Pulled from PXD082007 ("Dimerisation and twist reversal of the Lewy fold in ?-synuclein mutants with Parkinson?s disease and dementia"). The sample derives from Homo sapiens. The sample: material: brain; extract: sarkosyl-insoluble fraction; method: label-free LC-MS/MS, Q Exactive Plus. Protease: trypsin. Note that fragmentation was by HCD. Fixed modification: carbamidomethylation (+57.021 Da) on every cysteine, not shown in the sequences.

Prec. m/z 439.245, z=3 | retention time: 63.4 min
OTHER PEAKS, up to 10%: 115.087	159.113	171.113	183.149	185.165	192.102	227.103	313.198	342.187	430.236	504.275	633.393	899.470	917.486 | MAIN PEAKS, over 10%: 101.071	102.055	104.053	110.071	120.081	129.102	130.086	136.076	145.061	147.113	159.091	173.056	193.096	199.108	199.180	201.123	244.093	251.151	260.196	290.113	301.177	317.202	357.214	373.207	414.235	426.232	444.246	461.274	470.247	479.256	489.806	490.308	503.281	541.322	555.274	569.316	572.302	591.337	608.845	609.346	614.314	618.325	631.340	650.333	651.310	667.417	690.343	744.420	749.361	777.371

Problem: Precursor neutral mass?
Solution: The expression (m/z − 1.00728) × 3 evaluates to 1314.713 Da.

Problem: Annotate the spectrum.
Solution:
| m/z | ion |
|---|---|
| 101.071 | immonium Q |
| 102.055 | immonium E |
| 129.102 | y1-H2O |
| 130.086 | y1-NH3 |
| 147.113 | y1 |
| 227.103 | b2-NH3 |
| 260.196 | y2 |
| 357.214 | b3 |
| 426.232 | b4-H2O |
| 444.246 | b4 |
| 503.281 | y4 |
| 555.274 | b5-NH3 |
| 572.302 | b5 |
| 614.314 | y5-NH3 |
| 631.340 | y5 |
| 744.420 | y6 |

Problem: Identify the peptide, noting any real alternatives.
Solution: KDLSQLQENLK
Assignment confidence: 99%